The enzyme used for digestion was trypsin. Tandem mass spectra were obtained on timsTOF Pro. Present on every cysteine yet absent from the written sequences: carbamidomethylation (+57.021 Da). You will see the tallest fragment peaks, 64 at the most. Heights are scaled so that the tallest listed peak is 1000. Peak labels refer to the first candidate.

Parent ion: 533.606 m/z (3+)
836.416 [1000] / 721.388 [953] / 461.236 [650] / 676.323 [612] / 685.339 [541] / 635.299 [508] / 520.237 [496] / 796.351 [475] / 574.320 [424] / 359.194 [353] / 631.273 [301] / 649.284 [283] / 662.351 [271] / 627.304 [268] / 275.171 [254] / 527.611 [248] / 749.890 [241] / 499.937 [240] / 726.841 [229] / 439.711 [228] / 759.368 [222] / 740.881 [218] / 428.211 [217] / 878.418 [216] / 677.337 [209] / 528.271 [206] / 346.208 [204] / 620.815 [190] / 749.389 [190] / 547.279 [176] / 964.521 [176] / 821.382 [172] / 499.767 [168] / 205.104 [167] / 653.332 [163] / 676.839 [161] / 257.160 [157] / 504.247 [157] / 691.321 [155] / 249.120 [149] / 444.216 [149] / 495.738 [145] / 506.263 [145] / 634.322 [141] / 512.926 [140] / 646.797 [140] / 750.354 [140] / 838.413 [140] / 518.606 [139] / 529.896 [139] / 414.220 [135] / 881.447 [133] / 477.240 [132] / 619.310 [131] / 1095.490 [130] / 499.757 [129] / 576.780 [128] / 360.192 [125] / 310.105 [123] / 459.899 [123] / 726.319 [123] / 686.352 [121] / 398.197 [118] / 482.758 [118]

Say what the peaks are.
{"y2": 275.171, "y3": 346.208, "y4": 461.236, "y5": 574.320, "y6": 721.388, "y7": 836.416, "y8": 964.521, "y8²⁺": 482.758, "y9²⁺": 547.279, "y10²⁺": 620.815, "y11²⁺": 685.339, "y12²⁺": 749.389, "b3": 359.194, "b4": 506.263, "b5": 635.299, "b7": 878.418, "b7²⁺": 439.711, "b10²⁺": 627.304, "b12²⁺": 726.841, "y2-H2O": 257.160, "y4-NH3": 444.216, "y11-H2O²⁺": 676.323, "y12-NH3²⁺": 740.881, "b8-H2O²⁺": 504.247, "prec-H2O³⁺": 527.611, "internal IDAQ": 428.211, "internal FEKD": 520.237, "y12²⁺ 13C": 749.890}

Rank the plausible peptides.
TKEFEKDFIDAQK (prob. 99%)

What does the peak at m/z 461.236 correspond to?
The peak at m/z 461.236 is the ion y4, which here means the last 4 residues (DAQK), charge 1+.